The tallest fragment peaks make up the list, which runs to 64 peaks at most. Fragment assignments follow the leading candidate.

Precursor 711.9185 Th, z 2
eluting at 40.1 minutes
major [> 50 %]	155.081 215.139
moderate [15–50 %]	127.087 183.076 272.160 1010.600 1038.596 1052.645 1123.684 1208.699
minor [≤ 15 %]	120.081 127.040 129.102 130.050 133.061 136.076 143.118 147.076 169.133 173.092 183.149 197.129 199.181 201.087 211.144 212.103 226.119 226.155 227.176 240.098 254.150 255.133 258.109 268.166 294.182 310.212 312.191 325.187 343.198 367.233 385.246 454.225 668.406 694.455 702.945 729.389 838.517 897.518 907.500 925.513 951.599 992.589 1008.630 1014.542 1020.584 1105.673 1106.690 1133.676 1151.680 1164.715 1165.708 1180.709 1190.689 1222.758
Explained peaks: y2 215.14; y3 272.16; y4 385.25; y7 694.46; y9 951.60; y10 1052.65; y12 1222.76; b2 201.09; b3 258.11; b7 729.39; b9 925.51; b10 1038.60; b11 1151.68; b12 1208.70; y2-H2O 197.13; y3-H2O 254.15; y4-H2O 367.23; b2-H2O 183.08; b3-H2O 240.10; b5-H2O 454.23; b9-H2O 907.50; b10-H2O 1020.58; b11-H2O 1133.68; b12-H2O 1190.69; a2 173.09; a9 897.52; a10 1010.60; a11 1123.68; a12 1180.71; int GP-CO 127.09; int GP 155.08; int LI-CO 199.18; int LI 227.18; int IGP 268.17; int PVL 310.21; int AGIT 343.20
Possible peptides:
1) EAGITTRPVLIGPV | secure, 99%
PTMs: none
Molecular formula: C64H111N17O19
Theoretical neutral mass: 1421.8242 Da
Error: -1.2 ppm
Matched intensity: 75%
Protein: 5-methyltetrahydropteroyltriglutamate--homocysteine S-methyltransferase (AA0117_g12034, A0A177D4N8)
Stretches of unproven order: E1-A2, T6-R7, P8-V9, P13-V14

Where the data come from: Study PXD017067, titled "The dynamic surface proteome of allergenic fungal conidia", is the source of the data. Conditions of this sample: organism: Alternaria alternata; material: resting conidia. Cleaved with trypsin. These spectra were measured on Q Exactive.